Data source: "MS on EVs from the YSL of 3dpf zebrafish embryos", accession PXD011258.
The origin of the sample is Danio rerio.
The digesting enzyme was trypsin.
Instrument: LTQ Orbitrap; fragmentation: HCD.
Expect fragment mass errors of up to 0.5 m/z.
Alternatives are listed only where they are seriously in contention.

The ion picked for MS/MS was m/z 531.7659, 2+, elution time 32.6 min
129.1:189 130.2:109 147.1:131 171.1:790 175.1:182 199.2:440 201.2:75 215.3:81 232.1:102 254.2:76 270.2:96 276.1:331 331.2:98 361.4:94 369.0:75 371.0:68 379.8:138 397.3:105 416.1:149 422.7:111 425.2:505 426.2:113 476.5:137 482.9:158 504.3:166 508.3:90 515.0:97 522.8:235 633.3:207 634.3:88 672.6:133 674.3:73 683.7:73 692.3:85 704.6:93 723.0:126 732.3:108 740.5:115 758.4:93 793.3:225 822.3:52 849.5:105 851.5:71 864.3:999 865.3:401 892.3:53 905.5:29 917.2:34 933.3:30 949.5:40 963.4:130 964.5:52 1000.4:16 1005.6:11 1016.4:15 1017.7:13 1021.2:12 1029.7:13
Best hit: VVAC[+57.0215]ELDTR
ID confidence: 0.99
Modified residues: carbamidomethylation on C4; Monoisotopic mass: 1061.5175 Da; Matched intensity: 53%; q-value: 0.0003; From protein: rRNA adenine N(6)-methyltransferase (dimt1l, F1QJ20); Position in protein: 74-82; Species: Danio rerio; Observed mass: 1061.517 Da
Labelled peaks:
129.1 189 ?
130.2 109 ?
147.1 131 ?
171.1 790 a2
175.1 182 y1
199.2 440 b2
201.2 75 ?
215.3 81 ?
232.1 102 ?
254.2 76 ?
270.2 96 b3
276.1 331 y2
331.2 98 ?
361.4 94 ?
369.0 75 ?
371.0 68 ?
379.8 138 ?
397.3 105 y6^2
416.1 149 ?
422.7 111 ?
425.2 505 ?
426.2 113 ?
476.5 137 ?
482.9 158 ?
504.3 166 y4
508.3 90 ?
515.0 97 ?
522.8 235 p-H2O^2
633.3 207 y5
634.3 88 y5+i
672.6 133 ?
674.3 73 ?
683.7 73 ?
692.3 85 ?
704.6 93 ?
723.0 126 ?
732.3 108 ?
740.5 115 ?
758.4 93 ?
793.3 225 y6
822.3 52 ?
849.5 105 ?
851.5 71 ?
864.3 999 y7
865.3 401 y7+i
892.3 53 ?
905.5 29 ?
917.2 34 ?
933.3 30 ?
949.5 40 ?
963.4 130 y8
964.5 52 y8+i
1000.4 16 ?
1005.6 11 ?
1016.4 15 ?
1017.7 13 ?
1021.2 12 ?
1029.7 13 ?